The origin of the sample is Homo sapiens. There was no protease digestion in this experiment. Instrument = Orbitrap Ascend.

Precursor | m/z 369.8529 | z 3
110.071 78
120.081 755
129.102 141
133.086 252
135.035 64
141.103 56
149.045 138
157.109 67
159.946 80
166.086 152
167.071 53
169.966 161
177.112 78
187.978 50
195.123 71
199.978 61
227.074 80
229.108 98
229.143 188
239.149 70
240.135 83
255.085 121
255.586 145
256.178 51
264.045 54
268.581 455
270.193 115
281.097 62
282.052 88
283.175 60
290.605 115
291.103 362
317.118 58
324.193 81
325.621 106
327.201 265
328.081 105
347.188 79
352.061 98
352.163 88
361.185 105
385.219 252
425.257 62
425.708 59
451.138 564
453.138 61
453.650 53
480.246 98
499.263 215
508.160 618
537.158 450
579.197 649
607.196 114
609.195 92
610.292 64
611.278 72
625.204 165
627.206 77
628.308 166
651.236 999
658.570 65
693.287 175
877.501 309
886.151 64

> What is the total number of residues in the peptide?
Residue count: 9.

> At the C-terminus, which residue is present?
Phenylalanine, written F.

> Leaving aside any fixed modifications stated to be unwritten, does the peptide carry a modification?
Nope.

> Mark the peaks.
120.081 is imm(F), 385.219 is b3, 499.263 is b4, 628.308 is b5, 166.086 is y1, 270.193 is b2, 480.246 is y4, 611.278 is b5-NH3, 610.292 is b5-H2O

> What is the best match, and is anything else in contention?
RLDNEKEGF
Confidence in the match: firm

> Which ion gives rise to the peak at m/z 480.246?
mz=480.246; ion=y4; description=the last 4 residues (KEGF), charge 1+

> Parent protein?
Cyclin-dependent kinase 12 (CDK12, Q9NYV4), residues 759 to 767 (not unique: other genes encoding it, 1).